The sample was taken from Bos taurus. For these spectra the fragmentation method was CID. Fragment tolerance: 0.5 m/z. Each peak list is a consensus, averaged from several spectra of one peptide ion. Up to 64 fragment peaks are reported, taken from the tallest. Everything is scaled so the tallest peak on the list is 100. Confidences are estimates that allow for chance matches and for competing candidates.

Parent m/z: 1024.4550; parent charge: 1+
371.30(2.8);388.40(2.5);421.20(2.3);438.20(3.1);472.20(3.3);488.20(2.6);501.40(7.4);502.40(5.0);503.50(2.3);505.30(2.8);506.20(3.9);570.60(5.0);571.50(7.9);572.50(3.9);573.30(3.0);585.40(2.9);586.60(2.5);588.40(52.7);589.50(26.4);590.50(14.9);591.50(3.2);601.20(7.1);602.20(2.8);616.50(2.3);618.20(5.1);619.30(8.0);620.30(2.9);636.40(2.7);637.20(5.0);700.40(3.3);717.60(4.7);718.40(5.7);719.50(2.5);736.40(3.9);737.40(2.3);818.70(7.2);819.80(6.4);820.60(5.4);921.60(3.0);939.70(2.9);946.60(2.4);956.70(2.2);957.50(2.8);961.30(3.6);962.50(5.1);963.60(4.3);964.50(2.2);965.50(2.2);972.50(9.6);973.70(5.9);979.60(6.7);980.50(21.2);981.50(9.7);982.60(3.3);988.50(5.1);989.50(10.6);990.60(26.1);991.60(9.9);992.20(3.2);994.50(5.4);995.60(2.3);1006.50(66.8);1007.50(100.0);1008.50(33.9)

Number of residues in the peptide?
Its length is 9 residues.

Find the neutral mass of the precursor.
The m/z less the proton mass (1.00728), all multiplied by 1, is 1023.448 Da.

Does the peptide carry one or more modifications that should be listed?
No, none.

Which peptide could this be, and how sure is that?
CCTESLVNR
Estimated probability: 99%

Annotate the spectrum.
* 588.40 = y5
* 589.50 = y5 13C
* 619.30 = b6-H2O
* 620.30 = b6-H2O 13C
* 1006.50 = precursor-H2O
* 1007.50 = precursor-NH3

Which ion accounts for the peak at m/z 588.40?
The signal at m/z 588.40 corresponds to y5, namely the last 5 residues (SLVNR), charge 1+.